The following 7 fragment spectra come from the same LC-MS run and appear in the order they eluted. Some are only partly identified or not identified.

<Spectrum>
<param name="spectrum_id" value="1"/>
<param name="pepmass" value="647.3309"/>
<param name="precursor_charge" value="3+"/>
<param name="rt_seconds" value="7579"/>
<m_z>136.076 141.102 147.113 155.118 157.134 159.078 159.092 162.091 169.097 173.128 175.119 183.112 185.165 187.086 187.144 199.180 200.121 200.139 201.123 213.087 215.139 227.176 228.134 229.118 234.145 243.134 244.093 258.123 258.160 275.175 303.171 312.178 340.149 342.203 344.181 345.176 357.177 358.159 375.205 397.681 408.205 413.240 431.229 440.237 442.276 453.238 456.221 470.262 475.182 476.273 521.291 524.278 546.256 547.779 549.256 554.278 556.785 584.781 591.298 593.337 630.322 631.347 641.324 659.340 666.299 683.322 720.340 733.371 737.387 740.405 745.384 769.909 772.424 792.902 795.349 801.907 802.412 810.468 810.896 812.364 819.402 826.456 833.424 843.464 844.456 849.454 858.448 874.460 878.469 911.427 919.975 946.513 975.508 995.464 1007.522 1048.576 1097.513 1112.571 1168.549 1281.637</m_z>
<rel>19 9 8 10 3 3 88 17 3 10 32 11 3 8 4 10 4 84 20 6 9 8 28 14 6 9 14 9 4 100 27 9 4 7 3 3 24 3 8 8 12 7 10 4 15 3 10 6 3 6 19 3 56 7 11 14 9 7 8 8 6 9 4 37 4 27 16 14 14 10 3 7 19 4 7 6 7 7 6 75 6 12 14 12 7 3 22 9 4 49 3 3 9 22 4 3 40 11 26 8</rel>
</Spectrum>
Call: (+26.02)-YLQDLLAWVEENQHR
Match confidence: 90%
Competing matches: nothing close
Backbone bonds with an ion: 13 of 14 | Source protein: Plectin (PLEC, Q15149) | Protein positions: 661-675 | Organism: Homo sapiens
Annotated peaks:
- y1, 175.119
- y2, 312.178
- y3, 440.237
- y4, 554.278
- y5, 683.322
- y6, 812.364
- y7, 911.427
- y7 2+, 456.221
- y8, 1097.513
- y8 2+, 549.256
- y9, 1168.549
- y9 2+, 584.781
- y10, 1281.637
- y10 2+, 641.324
- y13 2+, 819.402
- b2, 303.171
- b3, 431.229
- b4, 546.256
- b5, 659.340
- b6, 772.424
- b7, 843.464
- y5-NH3, 666.299
- y6-H2O 2+, 397.681
- y13-NH3 2+, 810.896
- a1, 162.091
- a2, 275.175
- a5, 631.347
- int. LL-CO, 199.180
- int. DL-CO, 201.123
- int. LL, 227.176
- int. DL, 229.118
- int. QD, 244.093
- int. AW, 258.123
- int. VEE-H2O, 340.149
- int. DLL, 342.203
- int. LQD, 357.177
- int. VEE, 358.159
- int. DLLA, 413.240
- int. LQDL, 470.262
- immonium Y, 136.076
- immonium W, 159.092

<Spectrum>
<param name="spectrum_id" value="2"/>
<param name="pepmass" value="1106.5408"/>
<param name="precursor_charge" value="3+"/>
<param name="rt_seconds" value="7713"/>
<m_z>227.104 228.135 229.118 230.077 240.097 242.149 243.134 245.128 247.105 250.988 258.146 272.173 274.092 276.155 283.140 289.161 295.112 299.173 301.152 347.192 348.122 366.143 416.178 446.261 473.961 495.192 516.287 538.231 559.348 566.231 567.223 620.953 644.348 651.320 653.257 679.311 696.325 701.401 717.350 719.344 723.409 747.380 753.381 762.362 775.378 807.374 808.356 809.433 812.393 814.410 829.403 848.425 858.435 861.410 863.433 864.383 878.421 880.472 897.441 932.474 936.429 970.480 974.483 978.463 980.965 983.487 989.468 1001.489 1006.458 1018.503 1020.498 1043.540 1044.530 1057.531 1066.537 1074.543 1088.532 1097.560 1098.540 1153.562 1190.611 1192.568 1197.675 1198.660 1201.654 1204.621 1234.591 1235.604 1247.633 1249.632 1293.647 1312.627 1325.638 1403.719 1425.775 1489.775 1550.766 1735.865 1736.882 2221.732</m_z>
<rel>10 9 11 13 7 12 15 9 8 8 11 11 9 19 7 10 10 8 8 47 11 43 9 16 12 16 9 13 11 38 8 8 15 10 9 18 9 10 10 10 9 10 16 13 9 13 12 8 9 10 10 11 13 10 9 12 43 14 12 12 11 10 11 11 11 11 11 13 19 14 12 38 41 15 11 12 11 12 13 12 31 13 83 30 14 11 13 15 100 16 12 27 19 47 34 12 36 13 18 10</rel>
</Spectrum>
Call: AFMEALQAGADISMIGQFGVSFYSAYLVAEK via the M+3 peak
Match confidence: 30%
Competing matches: AFMEALQAGADISMIGQ(+0.98)FGVSFYSAYLVAEK via the M+2 peak (prob. 20%); AFMEALQ(+0.98)AGADISMIGQFGVSFYSAYLVAEK via the M+2 peak (prob. 10%)
Either deamidation, or the instrument picked a heavier isotope.
Annotated peaks, assuming the first:
- y2, 276.155
- y3, 347.192
- y4, 446.261
- y5, 559.348
- y8, 880.472
- y9, 1043.540
- y10, 1190.611
- y2-H2O, 258.146

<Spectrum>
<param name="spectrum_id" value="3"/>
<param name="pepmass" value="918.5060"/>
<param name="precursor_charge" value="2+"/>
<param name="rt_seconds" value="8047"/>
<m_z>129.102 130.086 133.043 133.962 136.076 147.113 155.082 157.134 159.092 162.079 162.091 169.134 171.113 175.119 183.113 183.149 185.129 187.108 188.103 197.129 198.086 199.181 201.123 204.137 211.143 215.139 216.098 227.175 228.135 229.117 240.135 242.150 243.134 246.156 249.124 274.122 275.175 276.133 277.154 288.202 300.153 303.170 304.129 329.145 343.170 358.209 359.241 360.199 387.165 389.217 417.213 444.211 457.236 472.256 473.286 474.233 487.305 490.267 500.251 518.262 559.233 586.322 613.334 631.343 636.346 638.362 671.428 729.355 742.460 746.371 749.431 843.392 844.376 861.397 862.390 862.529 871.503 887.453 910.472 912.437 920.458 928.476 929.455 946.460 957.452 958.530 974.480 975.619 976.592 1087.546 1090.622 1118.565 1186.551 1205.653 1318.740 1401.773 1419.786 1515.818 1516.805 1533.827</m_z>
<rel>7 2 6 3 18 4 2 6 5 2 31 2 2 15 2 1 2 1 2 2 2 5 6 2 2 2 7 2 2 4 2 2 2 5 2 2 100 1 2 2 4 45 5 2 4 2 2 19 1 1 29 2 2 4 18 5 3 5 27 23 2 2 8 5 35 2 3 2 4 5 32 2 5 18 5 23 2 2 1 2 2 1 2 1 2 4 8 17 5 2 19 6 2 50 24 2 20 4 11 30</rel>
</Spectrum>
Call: (+26.02)-LYNTLDDLLLYINAR
Match confidence: 70%
Competing matches: nothing close
Annotated peaks:
- y1, 175.119
- y2, 246.156
- y3, 360.199
- y4, 473.286
- y5, 636.346
- y6, 749.431
- y9, 1090.622
- y10, 1205.653
- y11, 1318.740
- y12, 1419.786
- y13, 1533.827
- b2, 303.170
- b3, 417.213
- b4, 518.262
- b5, 631.343
- b6, 746.371
- b7, 861.397
- b8, 974.480
- y3-NH3, 343.170
- y12-H2O, 1401.773
- y13-H2O, 1515.818
- y13-NH3, 1516.805
- b4-H2O, 500.251
- b5-H2O, 613.334
- b7-H2O, 843.392
- b7-NH3, 844.376
- b8-NH3, 957.452
- a2, 275.175
- a3, 389.217
- a4, 490.267
- int. NT-CO, 188.103
- int. TL-H2O, 197.129
- int. NT-H2O, 198.086
- int. LL-CO, 199.181
- int. LD-CO, 201.123
- int. TL, 215.139
- int. NT, 216.098
- int. LL, 227.175
- int. IN, 228.135
- int. LD, 229.117
- int. LY, 277.154
- int. NTLD, 444.211
- immonium Y, 136.076

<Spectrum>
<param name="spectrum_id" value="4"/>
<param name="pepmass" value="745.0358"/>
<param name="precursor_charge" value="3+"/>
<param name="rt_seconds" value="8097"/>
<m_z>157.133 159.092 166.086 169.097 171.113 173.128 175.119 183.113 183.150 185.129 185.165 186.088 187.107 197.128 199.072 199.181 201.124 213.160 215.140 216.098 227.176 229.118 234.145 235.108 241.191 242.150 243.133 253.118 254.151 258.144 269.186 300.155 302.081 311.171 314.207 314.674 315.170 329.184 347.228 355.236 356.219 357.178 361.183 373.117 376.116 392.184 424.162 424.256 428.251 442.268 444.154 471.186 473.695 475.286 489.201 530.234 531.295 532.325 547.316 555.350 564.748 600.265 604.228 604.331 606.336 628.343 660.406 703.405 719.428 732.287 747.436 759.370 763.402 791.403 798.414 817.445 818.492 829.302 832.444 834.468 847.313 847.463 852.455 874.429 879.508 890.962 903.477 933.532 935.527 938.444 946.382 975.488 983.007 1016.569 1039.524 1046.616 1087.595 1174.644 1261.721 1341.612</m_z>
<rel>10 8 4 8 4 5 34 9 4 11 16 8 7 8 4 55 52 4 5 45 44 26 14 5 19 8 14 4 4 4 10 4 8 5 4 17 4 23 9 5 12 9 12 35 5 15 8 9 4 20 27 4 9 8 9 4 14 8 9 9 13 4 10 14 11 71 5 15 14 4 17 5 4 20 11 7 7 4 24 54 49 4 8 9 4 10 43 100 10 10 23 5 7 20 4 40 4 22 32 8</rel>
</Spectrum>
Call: (+42.01)-AM(+15.99)DLDQDVLSALAEVEQLSK
Match confidence: 85%
Competing matches: nothing close
Backbone bonds with an ion: 15 of 19 | Source protein: Laminin subunit beta-1 (LAMB1, P07942) | Protein positions: 1444-1463 | Organism: Homo sapiens
Annotated peaks:
- y2, 234.145
- y3, 347.228
- y4, 475.286
- y5, 604.331
- y6, 703.405
- y7, 832.444
- y8, 903.477
- y9, 1016.569
- y10, 1087.595
- b3, 376.116
- b4, 489.201
- b5, 604.228
- b6, 732.287
- b7, 847.313
- b8, 946.382
- b4-H2O, 471.186
- b7-H2O, 829.302

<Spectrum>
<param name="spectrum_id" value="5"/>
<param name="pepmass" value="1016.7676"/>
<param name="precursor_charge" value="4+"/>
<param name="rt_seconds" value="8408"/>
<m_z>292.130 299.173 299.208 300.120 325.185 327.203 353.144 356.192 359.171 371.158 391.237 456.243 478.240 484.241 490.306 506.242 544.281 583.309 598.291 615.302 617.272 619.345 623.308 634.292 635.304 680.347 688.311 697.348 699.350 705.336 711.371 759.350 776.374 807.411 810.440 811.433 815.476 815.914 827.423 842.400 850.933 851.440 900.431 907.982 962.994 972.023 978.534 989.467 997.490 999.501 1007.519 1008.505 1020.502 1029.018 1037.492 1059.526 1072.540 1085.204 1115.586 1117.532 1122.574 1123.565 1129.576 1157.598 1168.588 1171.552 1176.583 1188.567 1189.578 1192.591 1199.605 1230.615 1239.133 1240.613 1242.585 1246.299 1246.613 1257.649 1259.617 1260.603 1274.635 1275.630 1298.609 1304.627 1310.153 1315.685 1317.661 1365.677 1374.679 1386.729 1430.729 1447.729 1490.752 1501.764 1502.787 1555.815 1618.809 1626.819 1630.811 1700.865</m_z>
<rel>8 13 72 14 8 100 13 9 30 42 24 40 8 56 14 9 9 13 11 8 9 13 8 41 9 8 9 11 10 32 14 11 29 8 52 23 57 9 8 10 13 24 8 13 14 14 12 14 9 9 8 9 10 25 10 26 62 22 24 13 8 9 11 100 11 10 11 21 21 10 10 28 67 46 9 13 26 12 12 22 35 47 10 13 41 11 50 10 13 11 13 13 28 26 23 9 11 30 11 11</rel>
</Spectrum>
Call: GAVVPDSALPFNFQAAYGLSDQLAQAISDHYPVEVMLK via the M+2 peak
Match confidence: 85%
Competing matches: GAVVPDSALPFN(+0.98)FQAAYGLSDQLAQAISDHYPVEVMLK via the M+1 peak (prob. 5%); GAVVPDSALPFNFQ(+0.98)AAYGLSDQLAQAISDHYPVEVMLK via the M+1 peak (prob. 5%)
Either deamidation, or the instrument picked a heavier isotope.
Backbone bonds with an ion: 22 of 37 | Source protein: Deoxyribonuclease-1 (DNASE1, P24855) | Protein positions: 245-282 | Organism: Homo sapiens
Annotated peaks, assuming the first:
- y3, 391.237
- y4, 490.306
- y5, 619.345
- y7, 815.476
- y8, 978.534
- y9, 1115.586
- y10, 1230.615
- y11, 1317.661
- y12, 1430.729
- y13, 1501.764
- y15, 1700.865
- y15 2+, 850.933
- y18 2+, 1029.018
- y19 2+, 1072.540
- y21 2+, 1157.598
- y22 2+, 1239.133
- y23 2+, 1274.635
- y24 2+, 1310.153
- y26 2+, 1447.729
- y29 2+, 1626.819
- y30 3+, 1122.574
- b4, 327.203
- b8, 697.348
- b9, 810.440
- b12, 1168.588
- b13, 1315.685
- y17-NH3 2+, 962.994
- y18-NH3 2+, 1020.502
- y25-NH3 2+, 1365.677
- a4, 299.208
- int. AYG, 292.130
- int. PDS, 300.120
- int. PFN, 359.171
- int. PDSA, 371.158
- int. PDSAL, 484.241
- int. PFNF, 506.242
- int. PFNFQA, 705.336
- y15 2+ isotope, 851.440

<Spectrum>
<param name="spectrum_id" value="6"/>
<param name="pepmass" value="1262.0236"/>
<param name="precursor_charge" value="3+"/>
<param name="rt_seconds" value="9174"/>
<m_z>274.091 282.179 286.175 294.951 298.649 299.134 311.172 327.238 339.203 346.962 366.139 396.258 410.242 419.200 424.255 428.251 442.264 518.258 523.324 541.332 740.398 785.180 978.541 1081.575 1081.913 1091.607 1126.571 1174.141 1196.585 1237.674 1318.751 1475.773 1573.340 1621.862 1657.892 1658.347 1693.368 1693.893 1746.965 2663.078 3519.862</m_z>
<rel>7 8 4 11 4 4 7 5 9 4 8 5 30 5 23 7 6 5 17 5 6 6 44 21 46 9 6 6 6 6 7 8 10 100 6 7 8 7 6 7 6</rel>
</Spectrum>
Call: LSVVAAPPVGSIGEC(+57.02)SVISTIQLADQVLPHLLEVDR via the M+1 peak
Match confidence: 55%
Competing matches: nothing close
Annotated peaks:
- y4, 518.258
- y8, 978.541
- y11, 1318.751
- y29 2+, 1573.340
- y30 2+, 1621.862
- b6, 541.332
- b3-H2O, 282.179
- b6-H2O, 523.324
- int. SVV, 286.175
- int. VAAP, 339.203

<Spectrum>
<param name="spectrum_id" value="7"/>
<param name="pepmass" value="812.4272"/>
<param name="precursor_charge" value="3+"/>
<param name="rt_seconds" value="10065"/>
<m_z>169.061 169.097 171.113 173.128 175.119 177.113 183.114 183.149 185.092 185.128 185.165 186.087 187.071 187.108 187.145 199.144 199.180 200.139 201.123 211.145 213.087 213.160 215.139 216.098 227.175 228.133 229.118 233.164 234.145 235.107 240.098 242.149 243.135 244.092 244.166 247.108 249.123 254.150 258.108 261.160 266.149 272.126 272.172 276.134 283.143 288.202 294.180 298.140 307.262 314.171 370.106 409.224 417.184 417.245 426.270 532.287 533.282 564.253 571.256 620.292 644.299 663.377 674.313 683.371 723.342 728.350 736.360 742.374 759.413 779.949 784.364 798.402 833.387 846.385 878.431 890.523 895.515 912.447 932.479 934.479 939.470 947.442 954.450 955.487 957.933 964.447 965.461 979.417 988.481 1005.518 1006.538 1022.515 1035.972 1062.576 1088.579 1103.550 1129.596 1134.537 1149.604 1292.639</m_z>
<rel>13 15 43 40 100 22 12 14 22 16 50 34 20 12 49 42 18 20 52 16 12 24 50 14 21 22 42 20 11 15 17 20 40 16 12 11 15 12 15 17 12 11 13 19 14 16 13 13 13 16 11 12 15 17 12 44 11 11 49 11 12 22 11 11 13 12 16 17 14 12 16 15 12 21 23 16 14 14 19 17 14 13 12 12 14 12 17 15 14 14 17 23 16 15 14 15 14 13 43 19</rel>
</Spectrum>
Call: ANPPAVTFELTGETDNIFVIER via the M+2 peak
Match confidence: 70%
Competing matches: nothing close
Annotated peaks:
- y1, 175.119
- y3, 417.245
- y5, 663.377
- y7, 890.523
- y8, 1005.518
- y11, 1292.639
- b2, 186.087
- b3, 283.143
- b8, 798.402
- y9-H2O, 1088.579
- b2-NH3, 169.061
- b6-H2O, 532.287
- b6-NH3, 533.282
- b10-H2O, 1022.515

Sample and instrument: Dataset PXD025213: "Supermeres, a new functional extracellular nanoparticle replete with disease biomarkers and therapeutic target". Derived from Homo sapiens. The digesting enzyme was trypsin. Acquired on Q Exactive Plus with HCD.